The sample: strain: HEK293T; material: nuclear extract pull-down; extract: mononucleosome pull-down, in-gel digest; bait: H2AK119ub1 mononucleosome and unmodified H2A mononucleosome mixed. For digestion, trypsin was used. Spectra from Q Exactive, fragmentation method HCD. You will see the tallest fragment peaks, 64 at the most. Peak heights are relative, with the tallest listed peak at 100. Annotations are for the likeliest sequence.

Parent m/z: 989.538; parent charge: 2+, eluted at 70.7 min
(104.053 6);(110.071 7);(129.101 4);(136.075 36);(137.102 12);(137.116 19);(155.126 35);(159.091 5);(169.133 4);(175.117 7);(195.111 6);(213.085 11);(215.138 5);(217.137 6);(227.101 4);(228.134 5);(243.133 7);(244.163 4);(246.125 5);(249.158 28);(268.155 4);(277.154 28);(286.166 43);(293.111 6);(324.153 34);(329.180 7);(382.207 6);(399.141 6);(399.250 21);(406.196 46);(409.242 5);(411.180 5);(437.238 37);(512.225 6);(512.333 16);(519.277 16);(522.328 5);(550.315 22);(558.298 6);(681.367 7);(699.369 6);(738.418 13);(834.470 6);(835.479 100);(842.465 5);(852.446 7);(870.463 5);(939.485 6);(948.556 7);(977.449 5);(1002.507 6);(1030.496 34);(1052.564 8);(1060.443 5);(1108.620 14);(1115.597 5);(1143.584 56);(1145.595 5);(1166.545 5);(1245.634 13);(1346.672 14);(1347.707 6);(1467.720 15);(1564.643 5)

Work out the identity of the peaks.
104.05 (immonium M), 110.07 (immonium H), 136.08 (immonium Y), 137.12 (y1-H2O+), 155.13 (y1+), 195.11 (internal PP), 215.14 (internal LT), 227.10 (internal PE), 243.13 (internal EL), 249.16 (a2+), 268.16 (y2-H2O+), 277.15 (b2+), 286.17 (y2+), 293.11 (internal YE), 324.15 (internal PPE), 399.14 (internal THC[Carbamidomethyl]), 399.25 (y3+), 406.20 (b3+), 411.18 (internal HC[Carbamidomethyl]I), 437.24 (internal IPPE), 512.23 (internal LTHC[Carbamidomethyl]), 512.33 (y4+), 519.28 (b4+), 738.42 (y6+), 835.48 (y7+), 852.45 (b7-H2O+), 870.46 (b7+), 948.56 (y8+), 1002.51 (a8+), 1030.50 (b8+), 1143.58 (b9+), 1245.63 (y10+)

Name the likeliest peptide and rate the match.
1. LYELLTHC[Carbamidomethyl]IPPEIIMK[Label:13C(6)15N(2)] | 0.99

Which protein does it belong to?
Replication factor C subunit 3 (RFC3, P40938), residues 278 to 293.

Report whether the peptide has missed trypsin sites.
No site was missed.

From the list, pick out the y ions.
y1, y2, y3, y4, y6, y7, y8 and y10.

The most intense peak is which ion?
m/z 835.479 is y7+: the last 7 residues (PPEIIMK), charge 1+.